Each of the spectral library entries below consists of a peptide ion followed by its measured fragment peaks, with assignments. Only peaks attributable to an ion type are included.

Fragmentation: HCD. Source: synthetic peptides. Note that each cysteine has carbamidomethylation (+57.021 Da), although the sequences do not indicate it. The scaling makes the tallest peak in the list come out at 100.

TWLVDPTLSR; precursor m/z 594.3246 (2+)
175.118 | 6 <y1>
201.123 | 3 <internal LS>
260.139 | 57 <a2>
288.134 | 76 <b2>
401.217 | 17 <b3>
556.313 | 3 <y5-NH3>
573.335 | 100 <y5>
671.341 | 3 <y6-NH3>
688.361 | 30 <y6>
787.431 | 45 <y7>
900.515 | 77 <y8>
Conf.: 0.99

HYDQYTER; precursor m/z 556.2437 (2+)
110.071 | 100 <immonium H>
112.086 | 1 <immonium R-NH3>
136.076 | 5 <immonium Y>
158.092 | 2 <y1-NH3>
175.119 | 17 <y1>
231.097 | 1 <internal TE>
244.092 | 2 <internal DQ>
273.134 | 50 <a2>
287.133 | 1 <y2-NH3>
301.129 | 43 <b2>
304.161 | 3 <y2>
388.180 | 3 <y3-NH3>
398.146 | 8 <b3-H2O>
405.209 | 5 <y3>
407.154 | 3 <internal YDQ>
416.156 | 7 <b3>
544.213 | 4 <b4>
547.238 | 9 <precursor-H2O++>
551.247 | 2 <y4-NH3>
568.272 | 7 <y4>
678.314 | 2 <y5-H2O>
679.300 | 6 <y5-NH3>
696.331 | 35 <y5>
707.282 | 4 <b5>
790.315 | 2 <b6-H2O>
793.347 | 1 <y6-H2O>
794.338 | 3 <y6-NH3>
808.324 | 1 <b6>
811.358 | 84 <y6>
937.363 | 2 <b7>
956.405 | 2 <y7-H2O>
974.421 | 91 <y7>
Conf.: 0.99

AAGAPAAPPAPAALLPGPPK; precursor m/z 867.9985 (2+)
115.087 | 7 <a2>
141.102 | 17 <internal AP-CO>
143.082 | 8 <b2>
155.081 | 8 <internal PG>
169.097 | 46 <internal AP>
195.113 | 8 <internal PP>
200.103 | 38 <b3>
226.119 | 13 <internal GAP>
240.134 | 57 <internal APA>
243.145 | 16 <a4>
244.166 | 7 <y2>
252.134 | 5 <internal PGP>
266.150 | 31 <internal APP>
271.140 | 16 <b4>
297.156 | 23 <internal AGAP>
311.171 | 18 <internal APAA>
323.209 | 5 <y3-H2O>
337.187 | 15 <internal PAAP>
340.198 | 9 <a5>
341.218 | 36 <y3>
353.218 | 15 <internal PAAL>
363.202 | 4 <internal PPAP>
368.193 | 23 <b5>
398.240 | 11 <y4>
408.224 | 10 <internal PAPAA>
411.235 | 12 <a6>
421.220 | 4 <b6-H2O>
434.240 | 8 <internal PAAPP>
439.230 | 31 <b6>
466.303 | 17 <internal PAALL>
480.797 | 14 <y10++>
482.272 | 13 <a7>
495.293 | 100 <y5>
505.277 | 19 <internal PAAPPA>
510.267 | 9 <b7>
521.309 | 8 <internal PAPAAL>
608.377 | 17 <y6>
613.369 | 64 <y13++>
721.461 | 5 <y7>
792.498 | 6 <y8>
960.588 | 23 <y10>
1031.626 | 6 <y11>
1128.679 | 16 <y12>
1225.731 | 43 <y13>
Conf.: 0.99

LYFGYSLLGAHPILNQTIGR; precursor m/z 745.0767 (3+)
120.081 | 5 <immonium F>
136.076 | 20 <immonium Y>
205.097 | 1 <internal FG>
232.142 | 2 <y2>
249.160 | 56 <a2>
266.125 | 1 <internal GAH>
277.155 | 32 <b2>
283.144 | 3 <internal YF-CO>
311.140 | 2 <internal YF>
368.161 | 3 <internal YFG>
424.223 | 2 <b3>
481.245 | 2 <b4>
506.300 | 2 <y9++>
574.834 | 2 <y10++>
638.857 | 11 <y12++>
653.025 | 2 <y18+++>
653.360 | 4 <y18+++ 13C>
688.373 | 3 <y6>
695.402 | 12 <y13++>
707.377 | 2 <y19+++>
739.065 | 1 <precursor-H2O+++>
739.402 | 2 <precursor-NH3+++>
751.941 | 10 <y14++>
795.460 | 27 <y15++>
801.456 | 2 <y7>
844.419 | 1 <b7>
876.991 | 14 <y16++>
896.493 | 1 <y17-H2O++>
896.991 | 3 <y17-NH3++>
905.502 | 53 <y17++>
914.549 | 2 <y8>
970.032 | 1 <y18-H2O++>
970.523 | 5 <y18-NH3++>
979.038 | 100 <y18++>
1011.595 | 21 <y9>
1060.569 | 12 <y19++>
1148.651 | 6 <y10>
1219.698 | 1 <y11>
1276.710 | 5 <y12>
1389.801 | 1 <y13>
Conf.: 0.99